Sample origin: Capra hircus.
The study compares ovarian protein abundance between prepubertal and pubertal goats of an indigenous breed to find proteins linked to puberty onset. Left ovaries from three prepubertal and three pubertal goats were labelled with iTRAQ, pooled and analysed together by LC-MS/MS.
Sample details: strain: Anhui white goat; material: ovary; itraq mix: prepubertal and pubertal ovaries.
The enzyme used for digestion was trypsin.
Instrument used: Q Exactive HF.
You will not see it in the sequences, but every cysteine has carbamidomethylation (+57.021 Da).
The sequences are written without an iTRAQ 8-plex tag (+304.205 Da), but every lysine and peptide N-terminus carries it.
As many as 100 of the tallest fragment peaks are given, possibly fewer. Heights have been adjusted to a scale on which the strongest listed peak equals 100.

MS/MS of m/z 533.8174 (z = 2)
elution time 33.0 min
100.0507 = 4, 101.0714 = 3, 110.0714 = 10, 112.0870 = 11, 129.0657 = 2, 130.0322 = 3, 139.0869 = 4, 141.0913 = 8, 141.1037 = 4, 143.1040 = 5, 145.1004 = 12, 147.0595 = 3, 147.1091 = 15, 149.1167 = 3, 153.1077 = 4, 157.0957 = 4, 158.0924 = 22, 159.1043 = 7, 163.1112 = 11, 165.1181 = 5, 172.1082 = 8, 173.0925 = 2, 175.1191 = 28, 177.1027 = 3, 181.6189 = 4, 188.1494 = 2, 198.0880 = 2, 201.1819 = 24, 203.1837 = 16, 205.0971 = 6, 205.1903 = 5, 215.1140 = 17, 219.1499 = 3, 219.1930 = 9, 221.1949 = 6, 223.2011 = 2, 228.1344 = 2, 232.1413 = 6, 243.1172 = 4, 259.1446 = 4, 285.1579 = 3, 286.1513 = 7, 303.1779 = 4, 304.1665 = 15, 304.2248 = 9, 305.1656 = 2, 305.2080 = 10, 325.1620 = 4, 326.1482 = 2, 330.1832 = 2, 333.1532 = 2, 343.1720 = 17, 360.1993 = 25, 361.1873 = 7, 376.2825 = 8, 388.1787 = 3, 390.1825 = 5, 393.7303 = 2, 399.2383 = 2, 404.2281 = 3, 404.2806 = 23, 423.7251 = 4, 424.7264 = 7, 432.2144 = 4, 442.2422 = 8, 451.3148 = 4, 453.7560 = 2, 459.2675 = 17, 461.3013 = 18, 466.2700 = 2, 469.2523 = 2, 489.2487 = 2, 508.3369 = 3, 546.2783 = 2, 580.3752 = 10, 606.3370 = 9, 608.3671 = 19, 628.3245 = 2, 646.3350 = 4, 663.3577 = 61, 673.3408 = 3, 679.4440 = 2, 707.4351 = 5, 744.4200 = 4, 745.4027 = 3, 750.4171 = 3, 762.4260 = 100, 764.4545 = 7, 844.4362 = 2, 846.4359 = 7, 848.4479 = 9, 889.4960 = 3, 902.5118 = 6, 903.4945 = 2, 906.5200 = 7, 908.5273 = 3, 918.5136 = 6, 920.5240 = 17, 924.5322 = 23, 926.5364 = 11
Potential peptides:
1. VGFVGAGR: 99%
Mods: only the fixed ones
Formula: C41[13C]7H79N14[15N]O12
Monoisotopic mass: 1065.6238 Da
Share of listed intensity explained: 41%
Cleavages seen: 7 of 7
Peak assignments: 112.09 (imm(R-NH3)), 158.09 (y1-NH3), 175.12 (y1), 215.11 (y2-NH3), 228.13 (int(VGA)), 232.14 (y2), 285.16 (int(VGAG)), 286.15 (y3-NH3), 303.18 (y3), 304.17 (int(GFV)), 343.17 (y4-NH3), 360.20 (y4), 361.19 (int(GFVG)), 376.28 (a1), 404.28 (b1), 442.24 (y5-NH3), 459.27 (y5), 461.30 (b2), 580.38 (a3), 606.34 (y6), 608.37 (b3), 646.34 (y7-NH3), 663.36 (y7), 679.44 (a4), 707.44 (b4), 764.45 (b5)